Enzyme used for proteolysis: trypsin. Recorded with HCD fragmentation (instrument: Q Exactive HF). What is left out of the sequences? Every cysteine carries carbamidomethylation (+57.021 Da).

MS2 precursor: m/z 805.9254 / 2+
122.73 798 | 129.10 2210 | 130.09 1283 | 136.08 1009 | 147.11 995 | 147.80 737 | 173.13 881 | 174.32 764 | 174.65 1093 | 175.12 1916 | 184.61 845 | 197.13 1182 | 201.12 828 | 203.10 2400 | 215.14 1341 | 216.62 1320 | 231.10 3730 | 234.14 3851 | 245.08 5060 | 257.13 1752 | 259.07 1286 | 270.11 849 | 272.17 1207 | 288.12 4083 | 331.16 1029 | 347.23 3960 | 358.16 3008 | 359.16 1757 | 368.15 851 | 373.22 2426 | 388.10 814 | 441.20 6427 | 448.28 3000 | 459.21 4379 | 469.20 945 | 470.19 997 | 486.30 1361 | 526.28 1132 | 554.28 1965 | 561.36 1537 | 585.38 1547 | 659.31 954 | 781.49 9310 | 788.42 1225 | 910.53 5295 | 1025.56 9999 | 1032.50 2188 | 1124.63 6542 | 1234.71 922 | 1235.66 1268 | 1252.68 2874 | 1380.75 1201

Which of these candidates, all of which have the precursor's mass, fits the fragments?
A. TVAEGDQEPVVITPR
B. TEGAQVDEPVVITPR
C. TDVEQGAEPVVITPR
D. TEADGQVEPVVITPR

B, i.e. TEGAQVDEPVVITPR. Matched b and y ions: 8 for A, 14 for B, 7 for C and 9 for D.

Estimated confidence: almost certain
Fragment annotation: y1 = 175.12, int. PV = 197.13, a2 = 203.10, int. IT = 215.14, b2 = 231.10, int. DE = 245.08, int. GAQ = 257.13, b3-H2O = 270.11, y2 = 272.17, b3 = 288.12, a4 = 331.16, b4 = 359.16, y3 = 373.22, int. VDEP = 441.20, b5-H2O = 469.20, b5-NH3 = 470.19, y4 = 486.30, y5 = 585.38, y7 = 781.49, y8 = 910.53, y9 = 1025.56, y10 = 1124.63, y11-NH3 = 1235.66, y11 = 1252.68, y13 = 1380.75